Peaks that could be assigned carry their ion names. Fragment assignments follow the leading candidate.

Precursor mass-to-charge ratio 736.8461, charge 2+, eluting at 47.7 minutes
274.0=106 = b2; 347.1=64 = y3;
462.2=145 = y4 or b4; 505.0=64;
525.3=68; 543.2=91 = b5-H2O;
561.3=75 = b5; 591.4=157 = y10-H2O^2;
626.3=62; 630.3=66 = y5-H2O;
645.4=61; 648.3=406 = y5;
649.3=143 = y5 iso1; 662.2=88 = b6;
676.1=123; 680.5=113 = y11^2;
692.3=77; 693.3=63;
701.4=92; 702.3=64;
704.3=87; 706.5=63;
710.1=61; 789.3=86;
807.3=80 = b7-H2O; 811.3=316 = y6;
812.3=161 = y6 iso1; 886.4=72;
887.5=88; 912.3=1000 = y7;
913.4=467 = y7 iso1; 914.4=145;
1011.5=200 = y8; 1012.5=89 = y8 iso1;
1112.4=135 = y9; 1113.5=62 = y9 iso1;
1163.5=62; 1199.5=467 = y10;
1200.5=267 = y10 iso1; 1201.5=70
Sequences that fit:
1) LC[+57.0215]STVTYWDATR, firm
Modifications: carbamidomethylation on C2 | Molecular formula: C64H97N17O21S | Error: +0.7 ppm | Explained intensity: 77% | Backbone bonds with an ion: 8 of 11 | Precursor neutral mass: 1471.678 Da

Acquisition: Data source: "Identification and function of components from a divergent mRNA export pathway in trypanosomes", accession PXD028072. The sample material stems from Trypanosoma cruzi Dm28c. Conditions of this sample: strain: Dm28c; treatment: pull-down bait TcSub2. For digestion, trypsin was used. Measured on LTQ Orbitrap XL ETD. Fragment m/z values are accurate only to about 0.5.